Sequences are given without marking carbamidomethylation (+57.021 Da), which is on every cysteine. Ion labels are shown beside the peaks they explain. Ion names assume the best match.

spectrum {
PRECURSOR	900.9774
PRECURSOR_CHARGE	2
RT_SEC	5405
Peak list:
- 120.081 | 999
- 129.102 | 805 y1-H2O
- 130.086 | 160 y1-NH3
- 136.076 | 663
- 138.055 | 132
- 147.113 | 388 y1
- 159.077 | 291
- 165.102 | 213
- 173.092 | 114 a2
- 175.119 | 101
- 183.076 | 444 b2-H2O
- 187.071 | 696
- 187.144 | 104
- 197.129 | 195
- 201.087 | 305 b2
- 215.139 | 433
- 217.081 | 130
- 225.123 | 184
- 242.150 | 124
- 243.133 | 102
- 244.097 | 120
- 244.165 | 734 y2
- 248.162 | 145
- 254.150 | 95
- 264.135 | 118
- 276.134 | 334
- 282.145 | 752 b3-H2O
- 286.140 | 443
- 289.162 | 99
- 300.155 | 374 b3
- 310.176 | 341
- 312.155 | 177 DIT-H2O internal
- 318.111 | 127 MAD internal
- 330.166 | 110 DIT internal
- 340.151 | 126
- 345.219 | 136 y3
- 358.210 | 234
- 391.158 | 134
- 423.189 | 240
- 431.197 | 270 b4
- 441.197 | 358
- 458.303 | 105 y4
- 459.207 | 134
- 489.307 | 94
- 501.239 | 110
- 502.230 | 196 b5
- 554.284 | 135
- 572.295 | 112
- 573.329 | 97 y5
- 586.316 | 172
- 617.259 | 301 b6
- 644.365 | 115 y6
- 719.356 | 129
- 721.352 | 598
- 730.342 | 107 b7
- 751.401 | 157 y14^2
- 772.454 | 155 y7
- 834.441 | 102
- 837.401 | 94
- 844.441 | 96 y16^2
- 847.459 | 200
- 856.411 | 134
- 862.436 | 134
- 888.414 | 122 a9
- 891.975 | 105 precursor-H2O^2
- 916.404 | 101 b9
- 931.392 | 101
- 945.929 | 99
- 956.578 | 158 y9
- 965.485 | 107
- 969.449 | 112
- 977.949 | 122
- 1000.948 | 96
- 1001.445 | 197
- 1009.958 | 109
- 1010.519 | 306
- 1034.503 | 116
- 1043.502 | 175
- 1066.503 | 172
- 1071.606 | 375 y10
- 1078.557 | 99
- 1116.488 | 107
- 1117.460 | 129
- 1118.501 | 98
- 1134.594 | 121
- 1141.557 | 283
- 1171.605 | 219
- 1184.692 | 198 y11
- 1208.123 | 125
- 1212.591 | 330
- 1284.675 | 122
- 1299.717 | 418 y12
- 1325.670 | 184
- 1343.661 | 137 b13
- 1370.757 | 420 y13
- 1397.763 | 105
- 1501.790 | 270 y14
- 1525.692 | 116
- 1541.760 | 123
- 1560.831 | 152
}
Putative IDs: {"(+42.01)-ASVMADIDALKADITPK": "highly likely"}
Chemical formula: C78H133N19O27S
Monoisotopic mass: 1799.9339 Da
Bonds covered: 16 of 16
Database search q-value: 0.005
Measured neutral mass: 1799.940 Da

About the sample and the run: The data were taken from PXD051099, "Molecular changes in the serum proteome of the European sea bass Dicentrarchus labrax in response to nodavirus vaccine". Biological source: Dicentrarchus labrax. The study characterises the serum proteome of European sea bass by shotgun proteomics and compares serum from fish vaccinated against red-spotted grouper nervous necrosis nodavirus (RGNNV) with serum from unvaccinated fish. Experimental condition: material: blood serum. Proteins were subjected to digestion with trypsin. The mass spectrometer used for acquisition was Orbitrap Exploris 480.